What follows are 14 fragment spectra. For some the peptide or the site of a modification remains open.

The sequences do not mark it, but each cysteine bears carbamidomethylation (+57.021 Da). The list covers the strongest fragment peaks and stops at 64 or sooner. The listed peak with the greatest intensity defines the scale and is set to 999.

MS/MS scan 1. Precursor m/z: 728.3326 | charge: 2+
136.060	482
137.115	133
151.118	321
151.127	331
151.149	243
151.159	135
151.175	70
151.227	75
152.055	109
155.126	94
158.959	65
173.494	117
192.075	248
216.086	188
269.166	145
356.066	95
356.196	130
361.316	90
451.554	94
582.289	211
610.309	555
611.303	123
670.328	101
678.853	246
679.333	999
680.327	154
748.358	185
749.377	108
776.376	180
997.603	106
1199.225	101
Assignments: none
Assignment: no confident match

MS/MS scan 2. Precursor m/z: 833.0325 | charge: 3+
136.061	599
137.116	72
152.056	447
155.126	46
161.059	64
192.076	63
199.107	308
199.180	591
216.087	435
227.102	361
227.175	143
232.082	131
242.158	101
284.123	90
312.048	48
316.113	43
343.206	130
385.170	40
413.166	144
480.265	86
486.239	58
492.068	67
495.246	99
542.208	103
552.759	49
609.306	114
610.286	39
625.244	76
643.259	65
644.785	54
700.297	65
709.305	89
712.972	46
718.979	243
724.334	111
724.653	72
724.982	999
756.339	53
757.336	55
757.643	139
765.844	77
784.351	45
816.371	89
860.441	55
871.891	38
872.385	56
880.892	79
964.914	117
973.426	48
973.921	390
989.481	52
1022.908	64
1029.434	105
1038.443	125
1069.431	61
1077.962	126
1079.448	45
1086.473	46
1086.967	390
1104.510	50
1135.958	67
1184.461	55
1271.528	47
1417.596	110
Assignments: 137.116 (y1-18); 155.126 (y1); 199.180 (a2); 227.175 (b2); 242.158 (y2); 284.123 (internal PEG); 316.113 (internal EGE); 343.206 (y3); 413.166 (internal PEGE); 480.265 (y4); 486.239 (y8-18^2); 495.246 (y8^2); 542.208 (internal PEGEE); 552.759 (y9^2); 609.306 (y5); 643.259 (internal PEGEET); 644.785 (y11-98^2); 709.305 (y12-98^2); 724.334 (y6); 757.643 (y19^3); 765.844 (y13-98^2); 816.371 (y14-98^2); 860.441 (y7); 880.892 (y15-98^2); 973.921 (y17-98^2); 989.481 (y8); 1022.908 (y17^2); 1038.443 (y18-98^2); 1069.431 (b18-17^2); 1086.967 (y19-98^2); 1104.510 (y9); 1135.958 (y19^2); 1417.596 (y12-98)
Assignment: LLPEGEETLES[Phospho]DDEK[Label:13C(6)15N(2)]DEHTSK[Label:13C(6)15N(2)] [high]
Modified residues: phosphorylation on S11, a heavy SILAC label on K15 and a heavy SILAC label on K21
Cleavages seen: 11 of 20

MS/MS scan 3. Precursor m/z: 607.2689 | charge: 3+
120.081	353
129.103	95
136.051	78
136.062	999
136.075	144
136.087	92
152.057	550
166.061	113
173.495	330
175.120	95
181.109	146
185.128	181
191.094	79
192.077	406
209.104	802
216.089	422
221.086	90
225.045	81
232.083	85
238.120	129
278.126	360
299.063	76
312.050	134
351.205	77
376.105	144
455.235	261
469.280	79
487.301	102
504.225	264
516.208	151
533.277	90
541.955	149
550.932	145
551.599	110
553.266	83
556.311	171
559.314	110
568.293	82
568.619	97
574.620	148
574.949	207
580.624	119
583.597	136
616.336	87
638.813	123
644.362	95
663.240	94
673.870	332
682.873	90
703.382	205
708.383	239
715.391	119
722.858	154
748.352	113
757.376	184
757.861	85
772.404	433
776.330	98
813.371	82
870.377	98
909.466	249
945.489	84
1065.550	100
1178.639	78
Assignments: 120.081 (immonium F); 181.109 (a2); 185.128 (y1); 191.094 (b2-18); 209.104 (b2); 278.126 (b3-98); 376.105 (b3); 455.235 (y8-98^2); 469.280 (y4); 504.225 (y8^2); 533.277 (y10-98^2); 556.311 (y5); 574.620 (p-98^3); 574.949 (p-98^3+i); 583.597 (y15^3); 638.813 (y11^2); 673.870 (y13-98^2); 703.382 (y6); 715.391 (b8-98); 722.858 (y13^2); 757.376 (y14-98^2); 772.404 (y7-98); 813.371 (b8); 870.377 (y7); 909.466 (y8-98); 1065.550 (y10-98); 1178.639 (y11-98)
Assignment: AHS[Phospho]PALGVHS[Phospho]FSGVQR[Label:13C(6)15N(4)] [high]
Modified residues: phosphorylation on S3, phosphorylation on S10 and a heavy SILAC label on R16
Cleavages seen: 10 of 15

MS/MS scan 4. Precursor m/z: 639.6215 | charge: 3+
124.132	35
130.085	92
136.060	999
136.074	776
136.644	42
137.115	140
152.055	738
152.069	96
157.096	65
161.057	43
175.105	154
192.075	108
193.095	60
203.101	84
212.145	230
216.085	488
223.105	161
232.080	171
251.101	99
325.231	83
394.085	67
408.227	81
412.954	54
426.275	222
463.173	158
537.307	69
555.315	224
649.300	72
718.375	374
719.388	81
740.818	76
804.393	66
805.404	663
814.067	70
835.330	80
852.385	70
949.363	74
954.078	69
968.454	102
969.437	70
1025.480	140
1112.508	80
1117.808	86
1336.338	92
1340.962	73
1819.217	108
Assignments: 136.074 (immonium Y); 137.115 (y1-18); 175.105 (a2); 203.101 (b2); 212.145 (y2); 223.105 (internal YS-28); 251.101 (internal YS); 325.231 (y3); 408.227 (b4-98); 426.275 (y4); 537.307 (y5-18); 555.315 (y5); 718.375 (y6); 719.388 (y6+i); 740.818 (y14-98^2); 805.404 (y7); 949.363 (b9); 968.454 (y8); 1025.480 (y9); 1112.508 (y10)
Assignment: TTK[Label:13C(6)15N(2)]S[Phospho]PSDSGYSYETIGK[Label:13C(6)15N(2)] [fairly high] or TTK[Label:13C(6)15N(2)]SPS[Phospho]DSGYSYETIGK[Label:13C(6)15N(2)] [very low]
Modified residues: a heavy SILAC label on K3, phosphorylation on S4 and a heavy SILAC label on K17
Cleavages seen: 10 of 16

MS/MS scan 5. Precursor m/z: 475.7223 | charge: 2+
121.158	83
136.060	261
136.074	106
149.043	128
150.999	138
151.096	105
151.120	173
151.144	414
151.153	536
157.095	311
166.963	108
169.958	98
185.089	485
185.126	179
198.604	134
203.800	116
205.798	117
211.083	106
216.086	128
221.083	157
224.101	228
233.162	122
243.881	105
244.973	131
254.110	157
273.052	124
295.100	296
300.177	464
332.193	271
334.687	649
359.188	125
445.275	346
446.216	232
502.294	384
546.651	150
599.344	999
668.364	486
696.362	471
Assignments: 157.095 (a2); 185.089 (b2); 185.126 (y1); 254.110 (b3-98); 300.177 (y5^2); 332.193 (y2); 334.687 (y6-98^2); 445.275 (y3); 502.294 (y4); 599.344 (y5); 668.364 (y6-98)
Assignment: SPS[Phospho]PGLFR[Label:13C(6)15N(4)] [high]
Modified residues: phosphorylation on S3 and a heavy SILAC label on R8
Cleavages seen: 6 of 7

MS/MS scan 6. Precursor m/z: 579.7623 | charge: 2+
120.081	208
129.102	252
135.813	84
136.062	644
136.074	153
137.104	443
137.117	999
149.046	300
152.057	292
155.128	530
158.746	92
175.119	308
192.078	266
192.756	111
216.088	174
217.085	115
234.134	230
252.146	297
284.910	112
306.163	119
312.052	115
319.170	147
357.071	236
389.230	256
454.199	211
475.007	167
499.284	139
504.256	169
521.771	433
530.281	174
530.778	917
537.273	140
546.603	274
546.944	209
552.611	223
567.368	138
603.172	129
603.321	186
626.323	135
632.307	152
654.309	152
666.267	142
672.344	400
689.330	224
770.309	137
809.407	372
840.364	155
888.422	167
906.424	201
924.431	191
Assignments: 120.081 (immonium F); 137.117 (y1-18); 155.128 (y1); 234.134 (b2-18); 252.146 (b2); 389.230 (y3); 454.199 (y7^2); 504.256 (y4); 530.778 (p-98^2); 603.321 (y5); 672.344 (b6-98); 770.309 (b6); 809.407 (y7-98); 906.424 (b8-98); 924.431 (y8-98)
Assignment: K[Label:13C(6)15N(2)]DHS[Phospho]VDSFK[Label:13C(6)15N(2)] [high]
Modified residues: a heavy SILAC label on K1, phosphorylation on S4 and a heavy SILAC label on K9
Cleavages seen: 5 of 8

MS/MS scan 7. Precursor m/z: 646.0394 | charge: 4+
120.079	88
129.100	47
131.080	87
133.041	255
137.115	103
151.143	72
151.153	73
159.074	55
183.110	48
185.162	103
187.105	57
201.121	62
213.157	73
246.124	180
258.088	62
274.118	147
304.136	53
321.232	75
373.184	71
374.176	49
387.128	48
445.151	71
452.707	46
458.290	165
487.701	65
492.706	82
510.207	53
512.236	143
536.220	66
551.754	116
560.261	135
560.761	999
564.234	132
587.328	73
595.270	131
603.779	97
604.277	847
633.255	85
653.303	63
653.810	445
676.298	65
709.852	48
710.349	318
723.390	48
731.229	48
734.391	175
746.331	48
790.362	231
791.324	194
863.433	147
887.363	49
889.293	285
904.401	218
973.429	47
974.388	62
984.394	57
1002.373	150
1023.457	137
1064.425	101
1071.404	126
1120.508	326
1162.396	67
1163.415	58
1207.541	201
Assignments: 120.079 (immonium F); 131.080 (a2); 133.041 (immonium C(cam)); 137.115 (y1-18); 159.074 (b2); 185.162 (internal LV-28); 187.105 (internal VS); 213.157 (internal LV); 246.124 (internal LC-28); 258.088 (internal PC); 274.118 (internal LC); 321.232 (y2); 373.184 (internal CLV); 374.176 (y8^3); 387.128 (internal PCE); 445.151 (b8^2); 452.707 (b9-98^2); 458.290 (y3); 512.236 (y7^2); 551.754 (y8-18^2); 560.761 (y8^2); 564.234 (internal PHDVD); 587.328 (y4); 595.270 (y9-18^2); 604.277 (y9^2); 653.810 (y10^2); 676.298 (b7-98); 710.349 (y11^2); 734.391 (y5); 790.362 (y12^2); 791.324 (b8-98); 863.433 (y6); 889.293 (b8); 904.401 (y14^2); 974.388 (a9); 1002.373 (b9); 1023.457 (y7); 1064.425 (b10-98); 1120.508 (y8); 1162.396 (b10); 1163.415 (b10+i); 1207.541 (y9)
Assignment: SAS[Phospho]PHDVDLCLVSPCEFEHR[Label:13C(6)15N(4)]K[Label:13C(6)15N(2)] [fairly high] or S[Phospho]ASPHDVDLCLVSPCEFEHR[Label:13C(6)15N(4)]K[Label:13C(6)15N(2)] [very low]
Modified residues: phosphorylation on S3, a heavy SILAC label on R20 and a heavy SILAC label on K21
Cleavages seen: 14 of 20

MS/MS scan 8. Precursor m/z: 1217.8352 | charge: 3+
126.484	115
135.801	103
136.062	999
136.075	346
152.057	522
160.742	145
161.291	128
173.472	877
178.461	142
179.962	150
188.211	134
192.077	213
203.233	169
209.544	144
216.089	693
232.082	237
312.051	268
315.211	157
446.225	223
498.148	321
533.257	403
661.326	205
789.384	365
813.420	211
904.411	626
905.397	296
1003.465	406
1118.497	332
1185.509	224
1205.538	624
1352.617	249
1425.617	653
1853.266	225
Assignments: none
Assignment: unknown

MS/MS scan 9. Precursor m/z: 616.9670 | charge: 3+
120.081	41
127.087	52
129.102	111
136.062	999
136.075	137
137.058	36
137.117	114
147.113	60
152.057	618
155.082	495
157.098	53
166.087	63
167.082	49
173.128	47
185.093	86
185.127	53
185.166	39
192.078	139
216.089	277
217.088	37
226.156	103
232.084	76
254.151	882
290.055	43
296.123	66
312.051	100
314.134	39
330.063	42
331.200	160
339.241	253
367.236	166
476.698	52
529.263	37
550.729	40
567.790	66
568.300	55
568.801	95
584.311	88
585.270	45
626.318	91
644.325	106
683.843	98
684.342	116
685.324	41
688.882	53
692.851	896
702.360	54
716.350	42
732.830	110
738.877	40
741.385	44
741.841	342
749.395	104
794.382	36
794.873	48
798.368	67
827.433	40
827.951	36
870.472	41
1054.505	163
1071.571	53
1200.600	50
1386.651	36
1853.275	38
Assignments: 127.087 (a2); 129.102 (y1-18); 147.113 (y1); 155.082 (b2); 157.098 (y3-18^2); 167.082 (internal PS-18); 185.093 (internal PS); 226.156 (a3); 254.151 (b3); 296.123 (internal PSE-18); 314.134 (internal PSE); 331.200 (y3); 339.241 (a4); 367.236 (b4); 584.311 (p-98^3); 585.270 (y11^2); 644.325 (y13-98^2); 692.851 (y14-98^2); 732.830 (y14-18^2); 741.841 (y14^2); 749.395 (b8-18); 798.368 (y7); 827.433 (y17-98^2); 870.472 (y9-98); 1071.571 (y11-98); 1200.600 (y12-98)
Assignment: PGVIPSESNGLSRGS[Phospho]PSK [medium] or PGVIPSESNGLS[Phospho]RGSPSK [very low]

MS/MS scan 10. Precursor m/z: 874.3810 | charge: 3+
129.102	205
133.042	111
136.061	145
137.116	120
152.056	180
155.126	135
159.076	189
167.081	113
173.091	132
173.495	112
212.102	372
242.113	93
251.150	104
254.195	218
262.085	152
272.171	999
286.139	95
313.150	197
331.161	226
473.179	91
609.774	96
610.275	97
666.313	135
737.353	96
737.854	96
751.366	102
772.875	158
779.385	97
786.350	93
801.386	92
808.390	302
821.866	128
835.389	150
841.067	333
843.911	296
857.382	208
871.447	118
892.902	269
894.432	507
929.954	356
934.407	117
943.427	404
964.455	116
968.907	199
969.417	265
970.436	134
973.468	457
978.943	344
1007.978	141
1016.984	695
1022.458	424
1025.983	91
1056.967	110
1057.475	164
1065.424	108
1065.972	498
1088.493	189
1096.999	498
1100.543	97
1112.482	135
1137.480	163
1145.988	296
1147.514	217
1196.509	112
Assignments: 133.042 (immonium C(cam)); 159.076 (b2); 173.091 (internal AT); 212.102 (b3-18); 262.085 (internal TC); 272.171 (y2); 313.150 (b4-18); 331.161 (b4); 473.179 (b5-18); 737.353 (y13-98^2); 737.854 (y13-98^2+i); 772.875 (y14-98^2); 786.350 (y13^2); 808.390 (y15-98^2); 821.866 (y14^2); 843.911 (y16-98^2); 857.382 (y15^2); 871.447 (y7-98); 892.902 (y16^2); 894.432 (y17-98^2); 929.954 (y18-98^2); 934.407 (y17-18^2); 943.427 (y17^2); 969.417 (y7); 970.436 (y18-17^2); 973.468 (y19-98^2); 978.943 (y18^2); 1016.984 (y20-98^2); 1022.458 (y19^2); 1056.967 (y20-18^2); 1057.475 (y20-18^2+i); 1065.972 (y20^2); 1096.999 (y21-98^2); 1137.480 (b13); 1145.988 (y21^2); 1147.514 (y22-98^2); 1196.509 (y22^2)
Assignment: ASATCSSATAAASSGLEEWTSRS[Phospho]PR [fairly high] or ASATCSSATAAASSGLEEWTS[Phospho]RSPR [very low]
Modified residues: phosphorylation on S23
Cleavages seen: 14 of 24

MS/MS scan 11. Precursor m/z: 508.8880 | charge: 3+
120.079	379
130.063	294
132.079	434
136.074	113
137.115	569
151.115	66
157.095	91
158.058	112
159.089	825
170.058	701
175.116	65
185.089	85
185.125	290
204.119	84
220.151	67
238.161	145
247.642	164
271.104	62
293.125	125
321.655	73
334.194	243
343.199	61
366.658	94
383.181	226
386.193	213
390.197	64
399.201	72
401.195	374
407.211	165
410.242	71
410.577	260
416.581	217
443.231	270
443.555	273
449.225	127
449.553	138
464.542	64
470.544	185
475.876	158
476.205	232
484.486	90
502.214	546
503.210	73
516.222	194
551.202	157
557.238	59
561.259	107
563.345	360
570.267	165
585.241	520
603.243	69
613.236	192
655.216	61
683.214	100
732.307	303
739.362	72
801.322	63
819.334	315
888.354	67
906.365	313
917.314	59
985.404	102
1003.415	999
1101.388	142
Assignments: 120.079 (immonium F); 157.095 (internal PS-28); 159.089 (immonium W); 185.089 (internal PS); 185.125 (y1); 220.151 (internal TK[Label:13C(6)15N(2)]-18); 238.161 (internal TK[Label:13C(6)15N(2)]); 293.125 (y5-98^2); 366.658 (y6-98^2); 383.181 (y3-18); 401.195 (y3); 407.211 (b3-17); 502.214 (y9-98^2); 503.210 (p-17^3); 516.222 (y4); 551.202 (y9^2); 570.267 (y10-98^2); 585.241 (y5-98); 683.214 (y5); 732.307 (y6-98); 819.334 (y7-98); 906.365 (y8-98); 917.314 (y7); 1003.415 (y9-98); 1101.388 (y9)
Assignment: WTK[Label:13C(6)15N(2)]PSSFS[Phospho]DSER[Label:13C(6)15N(4)] [high]
Modified residues: a heavy SILAC label on K3, phosphorylation on S8 and a heavy SILAC label on R12
Cleavages seen: 6 of 11

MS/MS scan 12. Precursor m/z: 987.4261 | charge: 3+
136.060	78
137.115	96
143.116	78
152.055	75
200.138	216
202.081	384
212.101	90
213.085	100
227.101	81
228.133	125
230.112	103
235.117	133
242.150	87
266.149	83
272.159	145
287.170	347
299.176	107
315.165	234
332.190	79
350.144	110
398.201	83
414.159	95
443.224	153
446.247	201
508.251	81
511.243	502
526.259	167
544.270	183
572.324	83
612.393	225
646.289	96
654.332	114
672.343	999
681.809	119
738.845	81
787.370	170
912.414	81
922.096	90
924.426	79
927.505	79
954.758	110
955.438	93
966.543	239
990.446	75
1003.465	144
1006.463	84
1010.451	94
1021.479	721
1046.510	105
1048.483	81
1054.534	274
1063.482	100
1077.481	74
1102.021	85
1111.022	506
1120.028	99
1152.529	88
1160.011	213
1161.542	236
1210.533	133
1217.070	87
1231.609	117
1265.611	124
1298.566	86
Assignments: 137.115 (y1-18); 202.081 (b3); 212.101 (internal QT-18); 213.085 (internal DP); 227.101 (internal PE); 228.133 (internal GGL); 230.112 (internal QT); 235.117 (internal PH); 242.150 (internal LQ); 287.170 (a4); 299.176 (y3); 315.165 (b4); 350.144 (internal PHD); 443.224 (b5); 446.247 (y4); 511.243 (y9^2); 526.259 (b6-18); 544.270 (b6); 654.332 (y6-18); 672.343 (y6); 787.370 (y7); 924.426 (y8); 954.758 (p-98^3); 1003.465 (y9-18); 1021.479 (y9); 1160.011 (y20-98^2); 1210.533 (y21-98^2); 1231.609 (y11)
Assignment: SGGLQTPECLS[Phospho]R[Label:13C(6)15N(4)]EGS[Phospho]PIPHDPEFGSK[Label:13C(6)15N(2)] [medium] or SGGLQT[Phospho]PECLSR[Label:13C(6)15N(4)]EGS[Phospho]PIPHDPEFGSK[Label:13C(6)15N(2)] [very low]

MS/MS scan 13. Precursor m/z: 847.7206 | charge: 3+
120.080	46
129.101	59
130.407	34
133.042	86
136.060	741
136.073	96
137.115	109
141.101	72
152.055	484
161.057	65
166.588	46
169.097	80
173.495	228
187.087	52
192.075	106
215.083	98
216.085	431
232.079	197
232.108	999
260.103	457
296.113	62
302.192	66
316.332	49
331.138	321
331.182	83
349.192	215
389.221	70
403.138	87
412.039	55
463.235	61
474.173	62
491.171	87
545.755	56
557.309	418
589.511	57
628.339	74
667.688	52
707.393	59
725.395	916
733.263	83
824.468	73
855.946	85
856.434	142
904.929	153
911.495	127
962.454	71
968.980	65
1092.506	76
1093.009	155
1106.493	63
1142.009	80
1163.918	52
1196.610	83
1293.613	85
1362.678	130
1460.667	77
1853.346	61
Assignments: 120.080 (immonium F); 133.042 (a1); 137.115 (y1-18); 141.101 (internal PA-28); 169.097 (internal PA); 232.108 (a2); 260.103 (b2); 302.192 (y2); 331.138 (b3); 349.192 (internal PDK[Label:13C(6)15N(2)]); 389.221 (y3); 403.138 (internal CQN); 463.235 (internal NPDK[Label:13C(6)15N(2)]); 474.173 (internal ACQN); 491.171 (b4); 557.309 (y5); 628.339 (y6); 707.393 (y7-18); 725.395 (y7); 733.263 (b6); 824.468 (y8); 855.946 (y17-98^2); 856.434 (y17-98^2+i); 904.929 (y17^2); 911.495 (y9); 1196.610 (y12); 1362.678 (y14-98); 1460.667 (y14)
Assignment: CVACQNPDK[Label:13C(6)15N(2)]PS[Phospho]PSTSVPAPASFK[Label:13C(6)15N(2)] [medium] or CVACQNPDK[Label:13C(6)15N(2)]PSPS[Phospho]TSVPAPASFK[Label:13C(6)15N(2)] [very low] or CVACQNPDK[Label:13C(6)15N(2)]PSPST[Phospho]SVPAPASFK[Label:13C(6)15N(2)] [very low]

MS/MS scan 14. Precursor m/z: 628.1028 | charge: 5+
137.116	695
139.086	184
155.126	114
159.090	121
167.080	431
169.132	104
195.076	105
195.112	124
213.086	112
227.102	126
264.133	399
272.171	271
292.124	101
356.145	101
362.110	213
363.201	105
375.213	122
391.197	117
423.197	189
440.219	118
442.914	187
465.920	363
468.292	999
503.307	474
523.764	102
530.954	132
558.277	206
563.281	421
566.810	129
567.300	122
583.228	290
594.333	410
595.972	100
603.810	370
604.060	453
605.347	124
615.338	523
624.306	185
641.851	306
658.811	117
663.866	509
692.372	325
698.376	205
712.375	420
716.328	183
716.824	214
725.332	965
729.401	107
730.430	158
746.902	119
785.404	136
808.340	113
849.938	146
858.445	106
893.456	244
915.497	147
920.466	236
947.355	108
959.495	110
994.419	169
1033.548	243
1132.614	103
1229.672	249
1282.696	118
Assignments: 195.112 (internal PP); 213.086 (internal DP); 227.102 (internal PE); 272.171 (y2); 356.145 (internal PEE); 362.110 (internal PPS[Phospho]); 375.213 (b3); 442.914 (y12^3); 468.292 (y4); 503.307 (b4); 523.764 (b9^2); 558.277 (b10-18^2); 563.281 (y15^3); 566.810 (y10^2); 605.347 (y5); 615.338 (y11^2); 624.306 (b11^2); 658.811 (b12-18^2); 663.866 (y12^2); 698.376 (y13-98^2); 712.375 (b6-17); 716.328 (b13-18^2); 716.824 (b13-17^2); 725.332 (b13^2); 729.401 (b6); 746.902 (y14-98^2); 858.445 (b7); 920.466 (y8); 959.495 (b8); 994.419 (b18-17^2); 1033.548 (y9); 1132.614 (y10); 1229.672 (y11)
Assignment: RAFKPEETSSNSDPPS[Phospho]PPVLNNSHPVPR [fairly high]
Modified residues: phosphorylation on S16
Cleavages seen: 16 of 27

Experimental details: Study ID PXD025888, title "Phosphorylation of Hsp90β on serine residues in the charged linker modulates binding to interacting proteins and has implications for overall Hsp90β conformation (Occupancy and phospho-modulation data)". Organism: Homo sapiens. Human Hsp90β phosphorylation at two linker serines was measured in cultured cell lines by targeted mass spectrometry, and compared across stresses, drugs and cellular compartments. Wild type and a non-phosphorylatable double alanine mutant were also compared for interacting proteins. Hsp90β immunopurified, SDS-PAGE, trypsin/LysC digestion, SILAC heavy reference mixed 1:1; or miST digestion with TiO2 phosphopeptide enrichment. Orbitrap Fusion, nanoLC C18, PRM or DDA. Acquired on Orbitrap Fusion.